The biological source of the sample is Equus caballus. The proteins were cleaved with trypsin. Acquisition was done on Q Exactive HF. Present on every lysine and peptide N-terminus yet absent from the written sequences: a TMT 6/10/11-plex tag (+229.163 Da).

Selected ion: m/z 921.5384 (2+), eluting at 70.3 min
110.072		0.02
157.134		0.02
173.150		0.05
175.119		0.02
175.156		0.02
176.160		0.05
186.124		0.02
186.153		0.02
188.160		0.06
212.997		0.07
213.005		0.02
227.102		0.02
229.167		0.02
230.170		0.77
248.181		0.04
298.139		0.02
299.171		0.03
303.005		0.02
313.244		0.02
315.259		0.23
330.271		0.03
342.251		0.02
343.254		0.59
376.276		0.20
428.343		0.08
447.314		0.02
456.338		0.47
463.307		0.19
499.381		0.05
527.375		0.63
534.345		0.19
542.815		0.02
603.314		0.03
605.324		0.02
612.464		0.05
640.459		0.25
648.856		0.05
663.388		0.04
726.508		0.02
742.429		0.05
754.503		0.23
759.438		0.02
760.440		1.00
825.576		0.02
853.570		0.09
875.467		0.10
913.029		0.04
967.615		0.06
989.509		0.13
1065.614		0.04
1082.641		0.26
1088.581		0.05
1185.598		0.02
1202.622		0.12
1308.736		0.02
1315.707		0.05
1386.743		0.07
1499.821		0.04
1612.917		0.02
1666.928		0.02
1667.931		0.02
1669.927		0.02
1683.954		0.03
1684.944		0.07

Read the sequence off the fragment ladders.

The precursor at m/z 921.5384, charge 2+, has a neutral mass of 1841.062 Da.

y series from the C-terminal end, starting value H2O + H+ (19.018):
y1 376.276: +357.258 = K(+229.16)
y2 463.307: +87.031 = S
y3 534.345: +71.038 = A
y4 663.388: +129.043 = E
y5 760.440: +97.052 = P
y6 875.467: +115.027 = D
y7 989.509: +114.042 = N
y8 1088.581: +99.072 = V
y9 1202.622: +114.041 = N
y10 1315.707: +113.085 = L/I
y11 1386.743: +71.036 = A
y12 1499.821: +113.078 = L/I
From the end of the y ladder to the whole peptide (MH+): 342.25 = L/I with the terminal +229.16

Reading from the N-terminal end, the b series starts at a proton (1.007):
b1 343.254: +342.247 = L/I with the terminal +229.16
b2 456.338: +113.084 = L/I
b3 527.375: +71.037 = A
b4 640.459: +113.084 = L/I
b5 754.503: +114.044 = N
b6 853.570: +99.067 = V
b7 967.615: +114.045 = N
b8 1082.641: +115.026 = D
b10 1308.736: +226.095 = a gap that could be E + P
Whole peptide (MH+, less water) minus the last b ion: 515.32 = a gap that this step does not resolve

The peptide comes out as LIAINVNDPEASK, calculated mass 1841.066 Da. Caveat: nothing in these steps tells L from I.

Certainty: confident
Interpreted peaks: y5 760.440 | intact tag 230.170 | b3 527.375 | b1 343.254 | b2 456.338 | b8 1082.641 | b4 640.459 | a1 315.259 | b5 754.503 | y1 376.276 | y3 534.345 | y2 463.307 | y7 989.509 | y9 1202.622 | y6 875.467 | b6 853.570 | a2 428.343 | y11 1386.743 | b7 967.615 | a3 499.381 | a4 612.464 | y10 1315.707 | y8 1088.581 | y5-H2O 742.429 | b8-NH3 1065.614 | y4 663.388 | precursor-NH3++ 913.029 | y12 1499.821 | AIN internal 299.171 | PE internal 227.102 | b10 1308.736 | a6 825.576 | a5 726.508 | y9-NH3 1185.598 | PEA internal 298.139